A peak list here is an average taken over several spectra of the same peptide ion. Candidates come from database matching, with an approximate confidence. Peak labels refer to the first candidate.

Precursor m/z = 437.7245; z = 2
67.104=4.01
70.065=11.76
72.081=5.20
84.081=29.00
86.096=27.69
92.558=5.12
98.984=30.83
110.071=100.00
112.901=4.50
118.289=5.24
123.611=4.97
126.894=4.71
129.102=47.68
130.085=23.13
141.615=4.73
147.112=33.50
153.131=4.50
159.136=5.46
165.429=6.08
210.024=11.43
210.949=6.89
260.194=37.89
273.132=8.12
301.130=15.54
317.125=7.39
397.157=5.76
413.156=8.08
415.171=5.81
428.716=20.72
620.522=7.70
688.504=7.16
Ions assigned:
- P immonium, 70.065
- K-NH3 immonium, 84.081
- L/I immonium, 86.096
- H immonium, 110.071
- y1-H2O, 129.102
- y1-NH3, 130.085
- y1, 147.112
- y2, 260.194
- a2, 273.132
- b2, 301.130
- b3-H2O, 397.157
- b3, 415.171
- p-H2O++, 428.716
Best hit: HYNP[Oxidation]SLK [80%]; H[Oxidation]YNPSLK [15%]
Same sequence; the site is what is uncertain.

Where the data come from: Peptides were fragmented with HCD.